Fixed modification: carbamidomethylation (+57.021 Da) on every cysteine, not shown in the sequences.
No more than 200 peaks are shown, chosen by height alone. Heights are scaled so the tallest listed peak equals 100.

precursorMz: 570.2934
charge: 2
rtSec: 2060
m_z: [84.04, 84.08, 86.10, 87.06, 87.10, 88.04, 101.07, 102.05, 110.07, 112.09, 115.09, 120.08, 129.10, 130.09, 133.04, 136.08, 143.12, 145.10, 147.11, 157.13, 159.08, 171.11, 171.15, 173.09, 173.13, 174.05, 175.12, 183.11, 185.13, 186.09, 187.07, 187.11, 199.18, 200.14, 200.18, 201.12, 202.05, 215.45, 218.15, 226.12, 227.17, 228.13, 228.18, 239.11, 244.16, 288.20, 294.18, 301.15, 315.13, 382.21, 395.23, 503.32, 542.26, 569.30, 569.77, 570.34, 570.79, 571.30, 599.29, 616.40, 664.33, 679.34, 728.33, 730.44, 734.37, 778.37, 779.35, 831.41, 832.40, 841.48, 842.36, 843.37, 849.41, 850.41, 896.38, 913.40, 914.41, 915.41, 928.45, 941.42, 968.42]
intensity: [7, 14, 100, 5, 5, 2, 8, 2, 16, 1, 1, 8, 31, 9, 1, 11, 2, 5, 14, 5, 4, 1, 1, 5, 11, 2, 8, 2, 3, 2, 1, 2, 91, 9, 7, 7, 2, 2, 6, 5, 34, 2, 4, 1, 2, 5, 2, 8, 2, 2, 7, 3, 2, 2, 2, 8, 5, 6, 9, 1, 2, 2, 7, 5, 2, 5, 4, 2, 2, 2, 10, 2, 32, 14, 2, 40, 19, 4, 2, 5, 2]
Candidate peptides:
1. LIANEGM(+15.99)TFK - 99%
Intensity explained: 73%
Bonds covered: 8 of 9
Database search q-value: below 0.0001
Protein match: Sulfatase N-terminal domain-containing protein (A0A7M6UCQ7)
Protein's organism: Nasonia vitripennis
Precursor neutral mass: 1138.572 Da
Residues the ladder does not order: none
Ions assigned:
m/z 147.11: y(1)
m/z 294.18: y(2)
m/z 395.23: y(3)
m/z 542.26: y(4)
m/z 599.29: y(5)
m/z 728.33: y(6)
m/z 842.36: y(7)
m/z 913.40: y(8)
m/z 227.17: b(2)
m/z 129.10: y(1)-H2O
m/z 130.09: y(1)-NH3
m/z 664.33: y(6)-CH4SO
m/z 778.37: y(7)-CH4SO
m/z 849.41: y(8)-CH4SO
m/z 896.38: y(8)-NH3
m/z 199.18: a(2)
m/z 157.13: IA-CO internal
m/z 159.08: EG-CO internal
m/z 185.13: IA internal
m/z 186.09: AN internal
m/z 187.07: EG internal
m/z 315.13: ANE internal
m/z 84.04: immonium E-H2O
m/z 84.08: immonium K-NH3
m/z 86.10: immonium L/I
m/z 87.06: immonium N
m/z 102.05: immonium E
m/z 120.08: immonium F
m/z 87.10: immonium L/I M+1
m/z 200.18: a(2) M+1
m/z 228.18: b(2) M+1
m/z 843.37: y(7) M+1
m/z 850.41: y(8)-CH4SO M+1
m/z 914.41: y(8) M+1
m/z 915.41: y(8) M+2

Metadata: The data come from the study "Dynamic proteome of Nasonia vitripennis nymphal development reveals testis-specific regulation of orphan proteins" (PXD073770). The analysed material came from Nasonia vitripennis. For digestion, trypsin was used. Mass spectrometer used: Q Exactive HF.